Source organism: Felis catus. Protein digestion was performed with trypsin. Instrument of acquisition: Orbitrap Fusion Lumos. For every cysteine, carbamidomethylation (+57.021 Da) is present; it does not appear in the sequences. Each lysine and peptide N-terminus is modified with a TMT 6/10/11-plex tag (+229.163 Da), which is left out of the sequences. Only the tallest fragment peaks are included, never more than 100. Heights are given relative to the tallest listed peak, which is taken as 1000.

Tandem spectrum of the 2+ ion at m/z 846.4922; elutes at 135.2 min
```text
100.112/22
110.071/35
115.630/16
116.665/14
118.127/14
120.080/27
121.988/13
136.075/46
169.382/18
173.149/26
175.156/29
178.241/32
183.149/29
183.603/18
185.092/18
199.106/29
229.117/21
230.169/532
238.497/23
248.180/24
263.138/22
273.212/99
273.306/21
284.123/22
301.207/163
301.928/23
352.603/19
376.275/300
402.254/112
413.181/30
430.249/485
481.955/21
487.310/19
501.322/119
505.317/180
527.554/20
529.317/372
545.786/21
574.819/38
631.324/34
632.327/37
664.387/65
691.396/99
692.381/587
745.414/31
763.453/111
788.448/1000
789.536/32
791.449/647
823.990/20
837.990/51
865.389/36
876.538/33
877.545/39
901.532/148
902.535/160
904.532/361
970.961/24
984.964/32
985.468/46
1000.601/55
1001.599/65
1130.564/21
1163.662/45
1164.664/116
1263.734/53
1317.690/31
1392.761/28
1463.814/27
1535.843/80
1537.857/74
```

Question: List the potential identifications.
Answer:
1. AEVYVIPWEK - almost certain, 99%

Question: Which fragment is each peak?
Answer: y4 (788.448), b5 (791.449), b4 (692.381), tag ion (230.169), b2 (430.249), b3 (529.317), b6 (904.532), y1 (376.275), y2 (505.317), b1 (301.207), y5 isotope (902.535), y5 (901.532), a3 (501.322), a2 (402.254), a5 (763.453), y3 (691.396), a1 (273.212), a4 (664.387), y6 isotope (1001.599), y6 (1000.601), imm. Y (136.075), y7 (1163.662), a6 (876.538), PWE internal (413.181), VY internal (263.138), EV internal (229.117), y2-H2O (487.310)

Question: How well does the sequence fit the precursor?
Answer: The error is -0.1 ppm relative to the theoretical m/z of 846.4923.

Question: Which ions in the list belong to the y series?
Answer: y1, y2, y3, y4, y5, y6 and y7.